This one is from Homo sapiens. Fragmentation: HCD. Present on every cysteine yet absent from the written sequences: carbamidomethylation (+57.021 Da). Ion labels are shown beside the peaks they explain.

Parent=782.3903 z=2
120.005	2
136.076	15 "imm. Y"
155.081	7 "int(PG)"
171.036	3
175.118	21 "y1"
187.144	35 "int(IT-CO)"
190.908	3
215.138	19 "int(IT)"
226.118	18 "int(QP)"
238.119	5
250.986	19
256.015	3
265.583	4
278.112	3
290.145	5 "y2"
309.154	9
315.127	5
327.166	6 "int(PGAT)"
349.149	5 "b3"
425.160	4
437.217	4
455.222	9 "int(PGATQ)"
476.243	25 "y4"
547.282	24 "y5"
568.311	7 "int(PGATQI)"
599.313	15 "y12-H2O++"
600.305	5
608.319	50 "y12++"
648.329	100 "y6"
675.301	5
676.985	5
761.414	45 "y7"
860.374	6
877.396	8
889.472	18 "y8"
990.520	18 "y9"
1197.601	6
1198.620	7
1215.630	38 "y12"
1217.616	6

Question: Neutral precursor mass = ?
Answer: Result 1562.766 Da; calc: (m/z − 1.00728) × 2.

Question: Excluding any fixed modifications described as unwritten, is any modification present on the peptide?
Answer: No.

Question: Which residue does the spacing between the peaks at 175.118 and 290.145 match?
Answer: Between the peaks lies a gap of 115.027, matching aspartate (D), for which the residue mass is 115.027.

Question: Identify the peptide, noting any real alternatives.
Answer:
#1 YGQPGATQITASVDR, probability 99%

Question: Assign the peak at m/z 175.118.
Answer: The peak at m/z 175.118 is the ion y1, which here means the last residue (R), charge 1+.

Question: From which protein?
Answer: Tetraspanin-11 (TSPAN11, A1L157), residues 134 to 148.

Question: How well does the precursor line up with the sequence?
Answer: The calculated m/z comes out at 782.3917, for an error of -1.8 ppm.